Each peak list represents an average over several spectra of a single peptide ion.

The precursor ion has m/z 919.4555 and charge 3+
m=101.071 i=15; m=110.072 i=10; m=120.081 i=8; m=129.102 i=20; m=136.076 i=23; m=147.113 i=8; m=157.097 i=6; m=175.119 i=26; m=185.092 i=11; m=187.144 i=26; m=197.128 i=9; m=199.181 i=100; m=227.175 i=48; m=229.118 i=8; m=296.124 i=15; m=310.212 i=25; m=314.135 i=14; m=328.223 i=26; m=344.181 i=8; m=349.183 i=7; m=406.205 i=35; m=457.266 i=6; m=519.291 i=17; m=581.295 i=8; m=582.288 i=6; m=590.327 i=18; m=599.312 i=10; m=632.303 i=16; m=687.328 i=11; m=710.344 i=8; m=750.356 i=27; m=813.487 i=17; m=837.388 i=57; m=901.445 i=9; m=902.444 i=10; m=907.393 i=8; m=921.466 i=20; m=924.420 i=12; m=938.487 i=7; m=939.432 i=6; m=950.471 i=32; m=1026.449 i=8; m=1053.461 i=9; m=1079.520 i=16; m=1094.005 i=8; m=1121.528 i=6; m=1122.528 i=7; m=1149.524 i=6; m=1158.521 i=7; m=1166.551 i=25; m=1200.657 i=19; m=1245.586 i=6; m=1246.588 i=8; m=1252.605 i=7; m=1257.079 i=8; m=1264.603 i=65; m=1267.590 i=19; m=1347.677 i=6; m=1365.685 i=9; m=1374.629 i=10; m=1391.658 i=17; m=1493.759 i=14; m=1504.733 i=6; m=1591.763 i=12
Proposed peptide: LITLESQENHSIQPSELSC[+57.0215]ALGSSR - 0.99
Modifications: carbamidomethylation on C19
Chemical formula: C114H190N34O43S
Calculated monoisotopic mass: 2755.3447 Da
Share of listed intensity explained: 66%
Source protein: Transcriptional repressor MprA (mprA, P0ACR9)
Identified fragments: Imm-Q at 101.07 | Imm-H at 110.07 | internal PS-28 at 157.10 | y1 at 175.12 | internal PS at 185.09 | a2 at 199.18 | b2 at 227.18 | internal PSE-18 at 296.12 | b3-18 at 310.21 | internal PSE at 314.14 | b3 at 328.22 | internal TLE at 344.18 | y3 at 349.18 | y4 at 406.21 | internal ITLE at 457.27 | y5 at 519.29 | y6 at 590.33 | y12^2 at 632.30 | y13-18^2 at 687.33 | y7 at 750.36 | y8 at 837.39 | y9 at 950.47 | y10 at 1079.52 | y20^2 at 1094.01 | y11-17 at 1149.52 | y21^2 at 1158.52 | y11 at 1166.55 | y12-18 at 1245.59 | y12-17 at 1246.59 | b11 at 1252.61 | y23-17^2 at 1257.08 | b12-18 at 1347.68 | b12 at 1365.69 | y13-17 at 1374.63 | y13 at 1391.66 | b13 at 1493.76 | y14 at 1504.73 | y15 at 1591.76

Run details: The biological material was derived from Escherichia coli. Fragmented using HCD.